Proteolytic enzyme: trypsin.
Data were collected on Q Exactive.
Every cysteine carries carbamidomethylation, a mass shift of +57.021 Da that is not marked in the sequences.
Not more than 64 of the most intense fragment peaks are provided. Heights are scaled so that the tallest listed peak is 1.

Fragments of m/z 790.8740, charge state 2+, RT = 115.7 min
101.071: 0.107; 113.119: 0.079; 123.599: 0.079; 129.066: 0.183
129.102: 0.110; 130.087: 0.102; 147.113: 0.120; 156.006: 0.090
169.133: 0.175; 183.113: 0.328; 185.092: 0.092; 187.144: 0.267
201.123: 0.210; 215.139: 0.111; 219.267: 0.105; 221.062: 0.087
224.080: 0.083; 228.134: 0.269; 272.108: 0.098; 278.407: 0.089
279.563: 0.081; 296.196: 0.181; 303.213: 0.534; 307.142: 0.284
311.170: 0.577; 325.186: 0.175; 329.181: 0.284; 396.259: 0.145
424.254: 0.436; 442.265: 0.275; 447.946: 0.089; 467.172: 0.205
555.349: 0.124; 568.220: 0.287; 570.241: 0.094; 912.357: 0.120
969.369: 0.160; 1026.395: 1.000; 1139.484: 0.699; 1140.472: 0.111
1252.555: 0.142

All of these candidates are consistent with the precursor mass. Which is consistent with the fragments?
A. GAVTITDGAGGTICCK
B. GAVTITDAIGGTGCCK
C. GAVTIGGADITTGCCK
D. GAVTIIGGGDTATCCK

The answer is GAVTIIGGGDTATCCK, option D.

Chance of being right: 0.99
Peaks accounted for: 147.113: y1+, 307.142: y2+, 467.172: y3+, 568.220: y4+, 912.357: y8+, 969.369: y9+, 1026.395: y10+, 1139.484: y11+, 570.241: y11++, 1252.555: y12+, 129.066: b2+, 228.134: b3+, 329.181: b4+, 442.265: b5+, 555.349: b6+, 129.102: y1-H2O+, 130.087: y1-NH3+, 311.170: b4-H2O+, 424.254: b5-H2O+, 101.071: a2+, 183.113: int VT-H2O, 187.144: int TI-CO, 201.123: int VT, 215.139: int TI